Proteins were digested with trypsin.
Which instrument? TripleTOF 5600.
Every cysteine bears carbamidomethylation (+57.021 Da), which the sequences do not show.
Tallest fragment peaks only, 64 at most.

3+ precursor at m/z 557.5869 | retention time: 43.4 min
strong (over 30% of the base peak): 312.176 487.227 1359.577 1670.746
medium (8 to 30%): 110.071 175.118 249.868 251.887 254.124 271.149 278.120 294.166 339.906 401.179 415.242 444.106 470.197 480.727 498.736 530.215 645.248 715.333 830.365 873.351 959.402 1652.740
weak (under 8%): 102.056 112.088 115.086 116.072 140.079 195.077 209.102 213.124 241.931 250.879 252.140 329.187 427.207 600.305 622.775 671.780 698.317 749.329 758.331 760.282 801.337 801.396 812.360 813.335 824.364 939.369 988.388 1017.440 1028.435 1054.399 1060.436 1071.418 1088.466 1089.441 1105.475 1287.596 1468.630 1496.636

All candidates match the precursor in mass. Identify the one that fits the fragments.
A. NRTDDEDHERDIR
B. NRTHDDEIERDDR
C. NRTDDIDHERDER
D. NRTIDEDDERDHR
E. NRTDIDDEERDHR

E, NRTDIDDEERDHR. Counting the matched b and y ions gives 4 for A, 3 for B, 6 for C, 10 for D and 13 for E.

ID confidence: confident, 99%
Ions assigned: 102.056: imm E, 110.071: imm H, 112.088: imm R-NH3, 175.118: y1, 254.124: b2-NH3, 271.149: b2, 294.166: y2-H2O, 312.176: y2, 401.179: int(ERD), 427.207: y3, 470.197: b4-NH3, 487.227: b4, 530.215: int(DEER), 600.305: b5, 622.775: b10++, 671.780: b11-NH3++, 698.317: b6-NH3, 715.333: b6, 812.360: b7-H2O, 813.335: b7-NH3, 824.364: y6-NH3, 830.365: b7, 959.402: b8, 1054.399: y8-NH3, 1071.418: b9-NH3, 1088.466: b9, 1359.577: b11, 1468.630: a12, 1496.636: b12, 1670.746: parent